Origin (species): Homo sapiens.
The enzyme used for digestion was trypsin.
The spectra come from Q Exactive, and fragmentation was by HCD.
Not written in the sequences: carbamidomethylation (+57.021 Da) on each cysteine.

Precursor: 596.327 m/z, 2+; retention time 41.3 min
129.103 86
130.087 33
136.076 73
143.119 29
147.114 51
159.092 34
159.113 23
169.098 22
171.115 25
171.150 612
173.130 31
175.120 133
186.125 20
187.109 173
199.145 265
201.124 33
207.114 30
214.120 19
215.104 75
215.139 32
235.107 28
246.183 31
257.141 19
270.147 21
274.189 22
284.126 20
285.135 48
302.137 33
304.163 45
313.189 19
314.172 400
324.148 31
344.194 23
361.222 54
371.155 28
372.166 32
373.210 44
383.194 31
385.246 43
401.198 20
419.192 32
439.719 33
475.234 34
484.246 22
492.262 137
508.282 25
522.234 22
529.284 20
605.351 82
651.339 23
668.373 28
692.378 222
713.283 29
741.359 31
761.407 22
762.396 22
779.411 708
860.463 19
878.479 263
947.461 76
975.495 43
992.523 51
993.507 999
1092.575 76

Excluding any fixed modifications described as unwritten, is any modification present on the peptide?
Yes, it is modified: deamidation on N3.

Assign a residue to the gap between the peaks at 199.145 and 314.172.
Subtraction gives 115.027, which matches the residue mass of asparagine (N) with deamidation (115.027).

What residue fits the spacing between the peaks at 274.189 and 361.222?
The spacing of 87.033 matches serine (S), whose residue mass is 87.032.

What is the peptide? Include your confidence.
1. VVN[Deamidated]VSSIMSVR | 0.99

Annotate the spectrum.
993.507 -> y9, 779.411 -> y7, 171.150 -> a2, 314.172 -> b3, 199.145 -> b2, 878.479 -> y8, 692.378 -> y6, 187.109 -> int. VS, 492.262 -> y4, 175.120 -> y1, 605.351 -> y5, 1092.575 -> y10, 215.104 -> int. VN[Deamidated], 361.222 -> y3, 975.495 -> y9-H2O, 475.234 -> y4-NH3, 201.124 -> int. SI, 302.137 -> int. N[Deamidated]VS, 173.130 -> int. SI-CO, 159.113 -> int. VS-CO, 344.194 -> y3-NH3, 761.407 -> y7-H2O, 169.098 -> int. VS-H2O, 274.189 -> y2, 284.126 -> int. N[Deamidated]VS-H2O, 860.463 -> y8-H2O

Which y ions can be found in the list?
y1, y2, y3, y4, y5, y6, y7, y8, y9 and y10.

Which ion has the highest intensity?
The ion observed at m/z 993.507 is y9. It represents the last 9 residues (NVSSIMSVR), charge 1+.

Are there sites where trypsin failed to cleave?
Zero missed sites.

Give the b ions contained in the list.
b2 and b3.